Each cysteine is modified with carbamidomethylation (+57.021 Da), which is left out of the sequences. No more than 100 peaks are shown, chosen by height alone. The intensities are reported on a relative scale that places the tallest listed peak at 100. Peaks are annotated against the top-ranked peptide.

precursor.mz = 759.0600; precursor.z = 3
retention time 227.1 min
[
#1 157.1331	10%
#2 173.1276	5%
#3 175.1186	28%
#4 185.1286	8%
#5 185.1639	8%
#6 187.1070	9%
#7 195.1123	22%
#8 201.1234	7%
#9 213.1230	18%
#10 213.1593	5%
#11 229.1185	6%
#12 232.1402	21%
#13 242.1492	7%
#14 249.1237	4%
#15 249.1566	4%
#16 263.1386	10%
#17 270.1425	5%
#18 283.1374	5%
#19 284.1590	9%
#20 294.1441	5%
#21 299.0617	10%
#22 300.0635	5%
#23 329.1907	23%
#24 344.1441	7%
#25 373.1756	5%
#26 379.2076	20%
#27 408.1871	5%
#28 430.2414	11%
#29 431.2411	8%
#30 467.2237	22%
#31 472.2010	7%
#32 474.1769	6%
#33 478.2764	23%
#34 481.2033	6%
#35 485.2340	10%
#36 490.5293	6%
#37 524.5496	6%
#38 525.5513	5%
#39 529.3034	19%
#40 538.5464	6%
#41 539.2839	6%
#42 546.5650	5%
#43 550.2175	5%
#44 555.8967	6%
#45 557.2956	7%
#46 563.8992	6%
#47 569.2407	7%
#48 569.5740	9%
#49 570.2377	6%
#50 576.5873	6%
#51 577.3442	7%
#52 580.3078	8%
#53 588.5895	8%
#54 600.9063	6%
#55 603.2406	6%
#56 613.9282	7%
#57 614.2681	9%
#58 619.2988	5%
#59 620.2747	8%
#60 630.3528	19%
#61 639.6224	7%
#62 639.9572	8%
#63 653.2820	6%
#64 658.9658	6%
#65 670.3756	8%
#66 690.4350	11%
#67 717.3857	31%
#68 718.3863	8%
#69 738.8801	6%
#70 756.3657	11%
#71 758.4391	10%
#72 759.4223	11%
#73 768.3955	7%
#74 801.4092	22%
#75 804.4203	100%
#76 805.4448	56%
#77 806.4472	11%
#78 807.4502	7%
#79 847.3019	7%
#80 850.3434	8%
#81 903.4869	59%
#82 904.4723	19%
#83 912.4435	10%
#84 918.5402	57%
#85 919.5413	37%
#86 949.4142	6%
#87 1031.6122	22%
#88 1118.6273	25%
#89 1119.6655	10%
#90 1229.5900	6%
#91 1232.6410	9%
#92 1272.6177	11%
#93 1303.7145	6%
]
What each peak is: 175.1186 [y1+], 329.1907 [y3+], 430.2414 [y4+], 529.3034 [y5+], 630.3528 [y6+], 717.3857 [y7+], 804.4203 [y8+], 903.4869 [y9+], 185.1286 [b2+], 242.1492 [b3+], 557.2956 [b6+], 670.3756 [b7+], 801.4092 [b8+], 1272.6177 [b12+], 539.2839 [b6-H2O+], 912.4435 [b9-NH3+], 157.1331 [a2+], 344.1441 [internal-LDD], 472.2010 [internal-QLDD], 718.3863 [y7+ 13C]
Peptide candidates:
- ALGSDIIMQLDDVVSSTVTGPR isolated at M+1, probable
Mods: none
Calculated mass: 2273.1573 Da
From protein: Queuine tRNA-ribosyltransferase catalytic subunit 1 (QTRT1, Q9BXR0)
Observed mass: 2274.158 Da (M+1 peak)
Order not fixed by the main ion series: A1-L2, S4-I6, Q9-D12, G20-P21

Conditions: Material from Homo sapiens was analysed. Experimental condition: material: cultured cells; medium: RPMI 1640 with 10% fetal calf serum. Fragmentation: HCD.